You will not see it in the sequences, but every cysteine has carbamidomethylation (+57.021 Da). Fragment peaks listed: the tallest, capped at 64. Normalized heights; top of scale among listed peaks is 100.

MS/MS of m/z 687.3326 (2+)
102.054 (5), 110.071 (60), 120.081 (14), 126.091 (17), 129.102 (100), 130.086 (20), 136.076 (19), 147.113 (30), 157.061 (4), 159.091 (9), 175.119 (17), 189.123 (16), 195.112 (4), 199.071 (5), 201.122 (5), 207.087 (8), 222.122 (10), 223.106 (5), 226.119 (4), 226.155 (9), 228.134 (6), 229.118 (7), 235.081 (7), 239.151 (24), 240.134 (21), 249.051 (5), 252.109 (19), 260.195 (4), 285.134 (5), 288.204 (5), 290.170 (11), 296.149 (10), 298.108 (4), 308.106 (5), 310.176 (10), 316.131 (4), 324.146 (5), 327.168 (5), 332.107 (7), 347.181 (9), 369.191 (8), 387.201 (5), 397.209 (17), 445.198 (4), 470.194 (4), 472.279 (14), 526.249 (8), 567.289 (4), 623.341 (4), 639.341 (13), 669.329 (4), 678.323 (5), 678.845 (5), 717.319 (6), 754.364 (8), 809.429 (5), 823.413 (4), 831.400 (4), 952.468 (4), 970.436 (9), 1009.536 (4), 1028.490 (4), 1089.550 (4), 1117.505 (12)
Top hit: QKFSEDLESYK
Conf.: 99%
Chemical formula: C61H92N14O22
Cleavages seen: 8 of 10
Neutral mass: 1372.651 Da
Peak identities: 147.113 y1; 310.176 y2; 397.209 y3; 526.249 y4; 639.341 y5; 754.364 y6; 970.436 y8; 1117.505 y9; 129.102 y1-H2O; 130.086 y1-NH3; 239.151 b2-H2O; 240.134 b2-NH3; 387.201 b3-NH3; 717.319 b6-H2O; 678.323 p-H2O^2; 332.107 internal SED; 102.054 E immonium; 120.081 F immonium; 136.076 Y immonium

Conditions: Recorded for this sample: run type: standard. These are HCD spectra. The sample consists of synthetic peptides.